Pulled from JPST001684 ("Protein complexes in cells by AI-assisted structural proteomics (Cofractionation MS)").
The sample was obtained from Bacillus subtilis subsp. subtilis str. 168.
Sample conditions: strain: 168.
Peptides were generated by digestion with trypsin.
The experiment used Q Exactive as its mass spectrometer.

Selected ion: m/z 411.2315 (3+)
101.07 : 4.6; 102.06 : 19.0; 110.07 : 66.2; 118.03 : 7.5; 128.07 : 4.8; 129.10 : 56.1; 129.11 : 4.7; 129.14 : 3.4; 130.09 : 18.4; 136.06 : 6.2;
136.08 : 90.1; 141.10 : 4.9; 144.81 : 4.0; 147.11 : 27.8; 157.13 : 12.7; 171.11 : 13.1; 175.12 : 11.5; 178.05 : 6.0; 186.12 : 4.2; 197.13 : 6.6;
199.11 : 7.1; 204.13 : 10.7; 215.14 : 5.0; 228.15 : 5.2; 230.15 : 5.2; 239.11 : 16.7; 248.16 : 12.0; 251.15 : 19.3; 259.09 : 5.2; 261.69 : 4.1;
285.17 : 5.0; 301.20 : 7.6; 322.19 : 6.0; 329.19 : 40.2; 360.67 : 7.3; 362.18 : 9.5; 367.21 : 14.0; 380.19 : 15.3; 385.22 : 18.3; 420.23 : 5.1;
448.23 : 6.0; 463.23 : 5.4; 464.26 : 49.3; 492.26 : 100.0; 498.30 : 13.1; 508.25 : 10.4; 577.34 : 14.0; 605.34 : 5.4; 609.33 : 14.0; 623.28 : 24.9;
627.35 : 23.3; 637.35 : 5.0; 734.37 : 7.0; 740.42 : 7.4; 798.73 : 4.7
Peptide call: RATYIELHTK - near certain, 99%
Theoretical neutral mass: 1230.6721 Da; Error: +0.5 ppm; Explained intensity: 77%; Source protein: 3'-5' exonuclease DinG (dinG, P54394); Residues: 478-487; Observed mass: 1230.673 Da; Order not fixed by the main ion series: R1-A2
Peaks accounted for:
b(4)	492.26
Y immonium	136.08
H immonium	110.07
y(1)-18	129.10
a(4)	464.26
b(3)	329.19
y(1)	147.11
y(5)	627.35
internal LH	251.15
E immonium	102.06
y(1)-17	130.09
y(3)	385.22
internal HT	239.11
internal ELH	380.19
y(5)-18	609.33
a(5)	577.34
y(3)-18	367.21
y(4)	498.30
y(2)	248.16
internal ELH-18	362.18
a(3)	301.20
y(6)	740.42
b(6)	734.37
b(5)	605.34
y(2)-18	230.15
b(2)	228.15
a(1)	129.11